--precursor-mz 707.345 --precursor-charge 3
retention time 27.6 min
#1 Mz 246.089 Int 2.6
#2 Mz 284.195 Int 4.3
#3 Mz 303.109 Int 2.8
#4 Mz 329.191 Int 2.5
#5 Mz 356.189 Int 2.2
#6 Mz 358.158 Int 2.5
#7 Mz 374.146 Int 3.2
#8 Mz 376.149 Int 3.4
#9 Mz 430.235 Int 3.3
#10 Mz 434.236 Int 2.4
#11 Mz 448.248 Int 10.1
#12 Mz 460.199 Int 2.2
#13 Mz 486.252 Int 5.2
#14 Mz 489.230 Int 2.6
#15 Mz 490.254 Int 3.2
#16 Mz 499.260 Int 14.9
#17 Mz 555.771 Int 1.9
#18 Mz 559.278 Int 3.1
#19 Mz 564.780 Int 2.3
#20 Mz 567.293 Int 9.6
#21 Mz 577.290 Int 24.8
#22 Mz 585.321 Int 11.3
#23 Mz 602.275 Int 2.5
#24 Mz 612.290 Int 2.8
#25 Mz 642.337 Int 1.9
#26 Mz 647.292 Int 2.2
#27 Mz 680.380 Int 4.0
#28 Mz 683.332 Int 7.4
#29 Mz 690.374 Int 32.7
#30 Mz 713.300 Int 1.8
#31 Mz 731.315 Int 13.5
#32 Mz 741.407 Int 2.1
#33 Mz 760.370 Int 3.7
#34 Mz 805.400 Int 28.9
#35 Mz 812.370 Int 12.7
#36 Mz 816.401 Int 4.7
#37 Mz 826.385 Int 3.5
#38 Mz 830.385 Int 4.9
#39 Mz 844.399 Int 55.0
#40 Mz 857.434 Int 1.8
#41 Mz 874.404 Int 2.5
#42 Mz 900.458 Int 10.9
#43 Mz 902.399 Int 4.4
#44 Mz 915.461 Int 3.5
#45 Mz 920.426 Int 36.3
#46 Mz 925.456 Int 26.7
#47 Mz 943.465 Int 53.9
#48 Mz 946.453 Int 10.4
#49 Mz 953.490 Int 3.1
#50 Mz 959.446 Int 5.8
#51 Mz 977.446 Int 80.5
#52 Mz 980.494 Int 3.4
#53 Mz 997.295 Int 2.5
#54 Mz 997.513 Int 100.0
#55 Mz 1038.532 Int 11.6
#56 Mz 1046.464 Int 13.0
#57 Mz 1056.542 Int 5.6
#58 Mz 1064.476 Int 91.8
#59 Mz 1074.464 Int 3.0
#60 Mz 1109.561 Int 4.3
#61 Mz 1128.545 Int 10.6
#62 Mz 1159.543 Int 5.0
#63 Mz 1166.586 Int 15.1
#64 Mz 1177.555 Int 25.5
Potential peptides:
* SDGVKDELVLSGN(+0.98)DIESVSR: 0.99
Modified residues: deamidation on N13
Share of listed intensity explained: 65%
Protein match: Large ribosomal subunit protein uL6 alpha-beta domain-containing protein (PPAR00522_LOCUS15896, A0A6U0XEJ6)
Location: 138-157
Measured neutral mass: 2119.013 Da
Peak identities: y4 (448.248) | y5 (577.290) | y6 (690.374) | y7 (805.400) | y8 (920.426) | y9 (977.446) | y9++ (489.230) | y10 (1064.476) | y11 (1177.555) | b6 (602.275) | b7 (731.315) | b8 (844.399) | b9 (943.465) | b10 (1056.542) | y4-H2O (430.235) | y5-H2O (559.278) | y10-H2O (1046.464) | y11-H2O (1159.543) | b7-H2O (713.300) | b8-H2O (826.385) | b9-H2O (925.456) | b10-H2O (1038.532) | a8 (816.401) | internal DEL (358.158) | internal KDEL (486.252)

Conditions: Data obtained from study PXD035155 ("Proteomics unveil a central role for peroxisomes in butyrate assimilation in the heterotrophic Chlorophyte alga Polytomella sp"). Sample: Polytomella sp. SAG 198.80. Experimental condition: strain: SAG 198.80; material: cells; medium: HAP medium with acetate (1 gC/L); time: exponential growth phase. Digestion was done with trypsin. The measurements were made on Q Exactive HF.